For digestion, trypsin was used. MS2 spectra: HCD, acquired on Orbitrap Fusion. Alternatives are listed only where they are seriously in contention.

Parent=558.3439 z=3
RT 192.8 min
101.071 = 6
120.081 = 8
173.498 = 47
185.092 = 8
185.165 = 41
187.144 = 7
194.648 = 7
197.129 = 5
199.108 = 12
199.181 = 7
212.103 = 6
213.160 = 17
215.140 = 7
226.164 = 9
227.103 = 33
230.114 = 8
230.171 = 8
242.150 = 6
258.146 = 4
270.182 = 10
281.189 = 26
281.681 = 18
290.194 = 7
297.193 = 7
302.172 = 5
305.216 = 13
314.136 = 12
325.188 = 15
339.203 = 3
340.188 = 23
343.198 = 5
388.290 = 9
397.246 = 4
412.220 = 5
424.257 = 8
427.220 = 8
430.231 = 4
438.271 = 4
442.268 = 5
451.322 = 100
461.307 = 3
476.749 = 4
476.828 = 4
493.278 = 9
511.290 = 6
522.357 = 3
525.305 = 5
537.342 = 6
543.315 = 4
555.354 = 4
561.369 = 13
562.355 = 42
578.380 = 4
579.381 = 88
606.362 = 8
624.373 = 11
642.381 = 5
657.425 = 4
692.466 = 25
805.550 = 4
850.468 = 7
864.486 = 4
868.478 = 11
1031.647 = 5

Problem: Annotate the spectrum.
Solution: Imm-Q 101.071, internal SP 185.092, a2 185.165, internal TL-CO 187.144, internal TL-H2O 197.129, internal PE-CO 199.108, internal GAT-H2O 212.103, b2 213.160, internal TL 215.140, y1^2 226.164, internal PE 227.103, internal GAT 230.114, internal IQ 242.150, b3 270.182, y2-NH3^2 281.681, y2^2 290.194, internal TLS 302.172, intact tag 305.216, internal SPE 314.136, internal PEL 340.188, internal LGAT 343.198, b5-H2O 424.257, internal LSPE 427.220, b5 442.268, y1 451.322, b6-H2O 537.342, b6 555.354, y2-H2O 561.369, y2-NH3 562.355, y2 579.381, b7-H2O 624.373, b7 642.381, y3 692.466, y4 805.550, b9-H2O 850.468, b9 868.478, y6 1031.647

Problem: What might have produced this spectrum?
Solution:
* VLGATLSPELIQK(tmtpro) - 99%

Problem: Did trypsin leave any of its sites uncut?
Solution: Zero missed sites.

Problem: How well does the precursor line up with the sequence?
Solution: That is an error of +0.2 ppm, since the calculated m/z is 558.3438.